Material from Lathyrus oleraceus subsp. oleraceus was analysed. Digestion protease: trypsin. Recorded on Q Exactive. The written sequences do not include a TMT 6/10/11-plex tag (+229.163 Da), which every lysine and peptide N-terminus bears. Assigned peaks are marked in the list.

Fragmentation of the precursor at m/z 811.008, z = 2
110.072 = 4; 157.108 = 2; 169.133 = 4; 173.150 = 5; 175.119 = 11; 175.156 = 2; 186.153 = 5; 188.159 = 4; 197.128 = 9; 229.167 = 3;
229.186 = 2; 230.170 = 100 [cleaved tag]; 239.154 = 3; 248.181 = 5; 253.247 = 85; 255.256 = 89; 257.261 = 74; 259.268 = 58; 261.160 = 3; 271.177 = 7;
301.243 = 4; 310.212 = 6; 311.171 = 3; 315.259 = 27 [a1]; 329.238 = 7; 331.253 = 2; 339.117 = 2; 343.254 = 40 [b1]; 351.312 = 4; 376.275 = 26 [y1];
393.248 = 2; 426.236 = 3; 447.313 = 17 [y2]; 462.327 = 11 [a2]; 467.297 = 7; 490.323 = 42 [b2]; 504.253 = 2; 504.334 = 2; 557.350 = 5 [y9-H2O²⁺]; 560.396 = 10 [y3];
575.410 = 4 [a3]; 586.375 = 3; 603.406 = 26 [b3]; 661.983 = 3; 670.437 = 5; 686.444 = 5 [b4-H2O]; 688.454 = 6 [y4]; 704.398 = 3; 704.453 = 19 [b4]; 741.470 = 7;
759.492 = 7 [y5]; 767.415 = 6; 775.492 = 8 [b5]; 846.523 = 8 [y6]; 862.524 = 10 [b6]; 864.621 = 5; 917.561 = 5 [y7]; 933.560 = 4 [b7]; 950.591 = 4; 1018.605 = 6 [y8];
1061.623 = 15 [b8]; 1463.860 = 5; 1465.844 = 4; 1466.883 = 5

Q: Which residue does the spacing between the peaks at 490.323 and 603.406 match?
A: Observed 113.083, residue mass 113.084, matched to leucine or isoleucine (L/I).

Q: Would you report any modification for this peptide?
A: Nope.

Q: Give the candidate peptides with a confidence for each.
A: LFLTASAQLAK - confident, 99%

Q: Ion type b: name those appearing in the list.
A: b1, b2, b3, b4, b5, b6, b7 and b8.